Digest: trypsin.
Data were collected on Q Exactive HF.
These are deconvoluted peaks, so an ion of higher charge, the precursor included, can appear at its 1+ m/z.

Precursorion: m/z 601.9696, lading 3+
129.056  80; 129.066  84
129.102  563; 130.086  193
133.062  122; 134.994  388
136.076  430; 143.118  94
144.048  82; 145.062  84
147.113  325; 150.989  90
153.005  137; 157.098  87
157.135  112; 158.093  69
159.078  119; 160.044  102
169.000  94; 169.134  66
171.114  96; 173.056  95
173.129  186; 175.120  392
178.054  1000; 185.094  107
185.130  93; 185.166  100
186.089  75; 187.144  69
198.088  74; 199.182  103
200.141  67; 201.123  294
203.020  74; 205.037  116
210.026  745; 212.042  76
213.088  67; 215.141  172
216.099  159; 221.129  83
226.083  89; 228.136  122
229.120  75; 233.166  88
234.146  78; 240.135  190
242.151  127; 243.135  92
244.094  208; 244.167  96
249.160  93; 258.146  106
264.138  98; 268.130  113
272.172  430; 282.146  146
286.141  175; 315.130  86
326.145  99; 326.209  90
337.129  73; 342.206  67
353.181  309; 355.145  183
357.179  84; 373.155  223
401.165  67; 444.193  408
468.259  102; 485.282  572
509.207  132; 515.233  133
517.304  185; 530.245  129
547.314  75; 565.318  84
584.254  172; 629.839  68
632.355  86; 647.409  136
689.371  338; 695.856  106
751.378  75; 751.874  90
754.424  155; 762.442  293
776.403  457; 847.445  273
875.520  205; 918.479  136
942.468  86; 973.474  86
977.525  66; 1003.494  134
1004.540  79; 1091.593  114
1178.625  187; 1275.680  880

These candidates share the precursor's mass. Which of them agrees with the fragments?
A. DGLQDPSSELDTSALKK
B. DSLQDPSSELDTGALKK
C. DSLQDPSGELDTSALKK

The peptide is DGLQDPSSELDTSALKK (A).

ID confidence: firm
Labelled peaks:
129.10 y1-H2O
130.09 y1-NH3
145.06 a2
147.11 y1
173.06 b2
258.15 a3
268.13 b3-H2O
286.14 b3
647.41 y6
695.86 y13^2
751.38 y14-NH3^2
751.87 y14-NH3^2+i
762.44 y7
875.52 y8
1091.59 y10
1178.63 y11
1275.68 y12